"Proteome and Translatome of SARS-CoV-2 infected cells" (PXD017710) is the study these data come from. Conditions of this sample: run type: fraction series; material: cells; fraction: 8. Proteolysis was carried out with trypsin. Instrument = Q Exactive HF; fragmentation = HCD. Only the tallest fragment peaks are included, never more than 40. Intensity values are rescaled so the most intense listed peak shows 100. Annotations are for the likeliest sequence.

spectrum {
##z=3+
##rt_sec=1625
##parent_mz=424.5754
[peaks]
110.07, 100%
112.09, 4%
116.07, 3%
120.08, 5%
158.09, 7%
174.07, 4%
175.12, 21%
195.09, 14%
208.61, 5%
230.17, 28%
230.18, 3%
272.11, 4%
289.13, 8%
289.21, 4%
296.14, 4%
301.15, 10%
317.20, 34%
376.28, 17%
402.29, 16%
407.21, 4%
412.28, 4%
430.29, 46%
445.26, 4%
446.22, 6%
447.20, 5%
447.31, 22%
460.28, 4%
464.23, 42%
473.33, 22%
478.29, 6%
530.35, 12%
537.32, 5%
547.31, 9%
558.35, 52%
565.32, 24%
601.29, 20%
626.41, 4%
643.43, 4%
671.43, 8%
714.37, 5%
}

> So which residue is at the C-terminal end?
It is arginine (R).

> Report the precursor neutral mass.
1270.704 Da [(m/z − 1.00728) × 3].

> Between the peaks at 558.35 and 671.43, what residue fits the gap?
The residue matching the gap of 113.08 is leucine or isoleucine (L/I), residue mass 113.08.

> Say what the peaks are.
110.07 is immonium H; 558.35 is b3; 430.29 is b2; 464.23 is y4; 317.20 is b1; 230.17 is intact tag; 175.12 is y1; 601.29 is y5; 402.29 is a2; 195.09 is int HG; 530.35 is a3; 301.15 is y5^2; 289.13 is y2-NH3; 671.43 is b4; 158.09 is y1-NH3; 446.22 is y4-H2O; 714.37 is y6; 447.20 is y4-NH3; 289.21 is a1; 643.43 is a4; 412.28 is b2-H2O; 296.14 is int HGT; 407.21 is y3; 112.09 is immonium R-NH3

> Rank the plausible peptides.
- [TMT6plex]-SIQIHGTMR [99%]

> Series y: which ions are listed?
y1, y3, y4, y5 and y6.

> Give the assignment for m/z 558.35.
m/z 558.35 = b3; the first 3 residues (SIQ), charge 1+.

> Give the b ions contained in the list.
b1, b2, b3 and b4.

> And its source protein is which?
Extended synaptotagmin-2 (ESYT2, A0FGR8), residues 293 to 301.